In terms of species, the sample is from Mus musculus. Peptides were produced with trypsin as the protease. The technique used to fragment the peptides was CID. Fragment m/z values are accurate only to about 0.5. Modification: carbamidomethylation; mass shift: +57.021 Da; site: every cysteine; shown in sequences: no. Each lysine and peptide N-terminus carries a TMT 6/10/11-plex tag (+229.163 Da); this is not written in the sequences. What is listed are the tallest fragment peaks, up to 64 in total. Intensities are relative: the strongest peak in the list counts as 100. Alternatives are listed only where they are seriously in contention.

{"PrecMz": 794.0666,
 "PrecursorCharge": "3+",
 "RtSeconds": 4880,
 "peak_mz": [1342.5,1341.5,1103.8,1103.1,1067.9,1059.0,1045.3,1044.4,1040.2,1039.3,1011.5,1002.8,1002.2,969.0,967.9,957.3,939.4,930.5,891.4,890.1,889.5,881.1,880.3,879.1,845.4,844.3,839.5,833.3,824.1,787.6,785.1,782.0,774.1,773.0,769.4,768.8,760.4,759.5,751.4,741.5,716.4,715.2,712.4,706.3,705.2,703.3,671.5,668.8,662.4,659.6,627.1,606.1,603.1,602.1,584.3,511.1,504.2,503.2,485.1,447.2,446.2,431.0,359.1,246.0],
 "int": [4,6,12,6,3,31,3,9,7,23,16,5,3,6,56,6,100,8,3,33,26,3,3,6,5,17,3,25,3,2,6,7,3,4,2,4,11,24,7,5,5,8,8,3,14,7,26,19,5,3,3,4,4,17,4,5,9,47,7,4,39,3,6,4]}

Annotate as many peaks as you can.
y2 (246.0), y3 (359.1), y4 (446.2), y4 iso1 (447.2), y5-H2O (485.1), y5 (503.2), y5 iso1 (504.2), y6 (602.1), y6 iso1 (603.1), b4 (606.1), b11++ (668.8), y13++ (671.5), b5 (705.2), b5 iso1 (706.3), y7 (715.2), y14++ (751.4), b13++ (768.8), b14++ (833.3), y8 (844.3), y8 iso1 (845.4), b7 (879.1), b7 iso1 (880.3), b15++ (890.1), b16++ (939.4), y9 (957.3), b17++ (967.9), b18++ (1011.5), b8 (1039.3), b8 iso1 (1040.2), y10 (1044.4), y10 iso1 (1045.3), b19-H2O++ (1059.0), b19++ (1067.9), b20++ (1103.8), y13 (1341.5), y13 iso1 (1342.5)

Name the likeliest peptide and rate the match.
SSSDVSSCPEASLEIVGSLAR (confidence 0.99)

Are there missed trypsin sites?
No missed cleavages.